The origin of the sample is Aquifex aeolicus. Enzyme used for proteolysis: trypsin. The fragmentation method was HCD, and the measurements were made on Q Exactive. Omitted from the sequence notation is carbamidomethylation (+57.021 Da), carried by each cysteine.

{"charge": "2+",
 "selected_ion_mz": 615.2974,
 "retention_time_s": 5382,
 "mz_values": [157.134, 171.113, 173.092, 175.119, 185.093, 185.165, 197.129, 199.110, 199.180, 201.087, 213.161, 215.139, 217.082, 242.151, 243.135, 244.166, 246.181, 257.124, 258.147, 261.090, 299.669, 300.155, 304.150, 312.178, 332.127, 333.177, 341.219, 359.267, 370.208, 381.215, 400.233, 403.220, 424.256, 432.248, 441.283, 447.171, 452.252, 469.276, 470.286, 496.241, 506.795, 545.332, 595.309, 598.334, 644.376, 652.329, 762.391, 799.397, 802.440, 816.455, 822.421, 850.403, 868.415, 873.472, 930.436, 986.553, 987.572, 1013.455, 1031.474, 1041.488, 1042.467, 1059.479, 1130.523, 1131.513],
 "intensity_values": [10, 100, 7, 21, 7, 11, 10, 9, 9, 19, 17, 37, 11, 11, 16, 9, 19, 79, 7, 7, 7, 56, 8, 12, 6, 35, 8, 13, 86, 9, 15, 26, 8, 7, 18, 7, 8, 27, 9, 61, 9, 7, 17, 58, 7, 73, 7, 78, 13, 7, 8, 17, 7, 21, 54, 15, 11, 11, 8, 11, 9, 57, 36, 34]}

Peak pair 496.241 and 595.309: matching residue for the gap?
The residue mass of valine (V) is 99.068, which matches the gap of 99.068.

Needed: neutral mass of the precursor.
(m/z − 1.00728) × 2 = 1228.580 Da.

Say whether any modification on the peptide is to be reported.
No, nothing to report.

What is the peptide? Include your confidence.
1. VAEMFGVYGEK	0.99

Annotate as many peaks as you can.
171.11: b2; 173.09: int AE-CO; 201.09: int AE; 258.15: y2-H2O; 261.09: int EM; 300.16: b3; 332.13: int AEM; 333.18: y3; 496.24: y4; 595.31: y5; 652.33: y6; 799.40: y7; 930.44: y8; 1059.48: y9; 1130.52: y10

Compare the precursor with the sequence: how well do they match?
Calculated m/z: 615.2972; error: +0.4 ppm.

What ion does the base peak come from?
m/z 171.113 = b2; the first 2 residues (VA), charge 1+.